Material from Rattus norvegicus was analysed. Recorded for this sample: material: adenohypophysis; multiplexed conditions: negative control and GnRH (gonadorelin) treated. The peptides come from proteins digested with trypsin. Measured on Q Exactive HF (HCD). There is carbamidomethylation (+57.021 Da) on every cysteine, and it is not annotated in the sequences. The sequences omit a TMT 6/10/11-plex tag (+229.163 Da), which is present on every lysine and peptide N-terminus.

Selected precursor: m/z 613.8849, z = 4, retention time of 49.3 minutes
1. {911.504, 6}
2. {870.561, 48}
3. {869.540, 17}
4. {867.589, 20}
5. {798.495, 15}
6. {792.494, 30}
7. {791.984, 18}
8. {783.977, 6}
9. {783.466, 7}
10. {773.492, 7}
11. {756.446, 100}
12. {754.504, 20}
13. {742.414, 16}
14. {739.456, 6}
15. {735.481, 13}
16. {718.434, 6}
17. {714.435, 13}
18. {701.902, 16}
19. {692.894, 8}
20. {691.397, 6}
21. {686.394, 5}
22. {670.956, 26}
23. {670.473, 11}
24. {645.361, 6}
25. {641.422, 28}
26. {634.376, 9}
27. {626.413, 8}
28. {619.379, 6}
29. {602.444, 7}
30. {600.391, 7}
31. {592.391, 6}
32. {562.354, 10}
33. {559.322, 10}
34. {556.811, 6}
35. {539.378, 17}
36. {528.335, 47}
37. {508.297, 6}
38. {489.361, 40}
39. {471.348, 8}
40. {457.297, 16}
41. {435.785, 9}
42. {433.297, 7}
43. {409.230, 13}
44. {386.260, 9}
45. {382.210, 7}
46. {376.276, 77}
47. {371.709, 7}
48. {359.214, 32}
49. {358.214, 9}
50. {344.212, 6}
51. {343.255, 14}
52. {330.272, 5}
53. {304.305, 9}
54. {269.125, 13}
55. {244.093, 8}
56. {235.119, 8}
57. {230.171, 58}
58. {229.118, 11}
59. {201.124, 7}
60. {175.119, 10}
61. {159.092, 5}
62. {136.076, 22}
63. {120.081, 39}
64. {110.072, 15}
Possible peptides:
* NLALDINELKPGNLLK	high
Modifications: only the fixed ones; Formula: C103[13C]12H197N24[15N]3O30; Monoisotopic mass: 2451.5033 Da; Intensity explained: 57%; Bonds covered: 12 of 15; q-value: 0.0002; Protein's organism: Rattus norvegicus
Annotated peaks: {"201.124": "internal LD-CO", "229.118": "internal LD", "230.171": "whole tag", "244.093": "internal NE", "269.125": "internal PGN", "344.212": "b1", "376.276": "y1", "382.210": "internal PGNL", "435.785": "y6^2", "457.297": "b2", "471.348": "y2-H2O", "489.361": "y2", "528.335": "b3", "600.391": "internal ELK", "602.444": "y3", "641.422": "b4", "670.956": "y8^2", "714.435": "internal NELK", "735.481": "y9^2", "756.446": "b5", "783.466": "b10-NH3^2", "791.984": "b10^2", "792.494": "y10^2", "870.561": "y6"}